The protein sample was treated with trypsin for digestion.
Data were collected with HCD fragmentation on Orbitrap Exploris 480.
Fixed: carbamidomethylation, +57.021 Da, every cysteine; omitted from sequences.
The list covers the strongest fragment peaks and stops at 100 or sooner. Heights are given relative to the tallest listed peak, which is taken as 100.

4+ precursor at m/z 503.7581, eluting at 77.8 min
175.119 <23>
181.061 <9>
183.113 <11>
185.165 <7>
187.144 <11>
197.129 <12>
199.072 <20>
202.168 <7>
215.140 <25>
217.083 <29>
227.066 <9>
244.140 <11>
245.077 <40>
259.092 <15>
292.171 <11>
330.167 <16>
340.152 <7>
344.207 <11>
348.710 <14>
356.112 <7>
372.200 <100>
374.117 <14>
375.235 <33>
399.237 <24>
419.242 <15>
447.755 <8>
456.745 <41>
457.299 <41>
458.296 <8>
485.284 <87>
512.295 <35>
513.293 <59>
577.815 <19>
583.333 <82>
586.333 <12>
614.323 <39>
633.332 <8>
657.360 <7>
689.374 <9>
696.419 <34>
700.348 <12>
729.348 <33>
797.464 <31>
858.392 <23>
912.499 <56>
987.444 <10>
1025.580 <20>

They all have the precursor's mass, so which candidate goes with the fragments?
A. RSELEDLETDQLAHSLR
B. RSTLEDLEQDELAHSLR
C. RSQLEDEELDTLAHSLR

The answer is C. For the b and y ions, the match counts are 8 for A, 8 for B and 21 for C.

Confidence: almost certain
Ions assigned:
y1: 175.119
int. TL-CO: 187.144
int. TL-H2O: 197.129
int. DT-H2O: 199.072
int. TL: 215.140
int. DT: 217.083
int. ED-H2O: 227.066
b2: 244.140
int. ED: 245.077
int. EE: 259.092
y5++: 292.171
int. LDT: 330.167
a3: 344.207
y6++: 348.710
int. EDE-H2O: 356.112
b3: 372.200
int. EDE: 374.117
y3: 375.235
y7++: 399.237
y8++: 456.745
b4: 485.284
y4: 512.295
y9++: 513.293
y10++: 577.815
y5: 583.333
a5: 586.333
b5: 614.323
y11-H2O++: 633.332
y6: 696.419
b6: 729.348
y7: 797.464
b7: 858.392
y8: 912.499
b8: 987.444
y9: 1025.580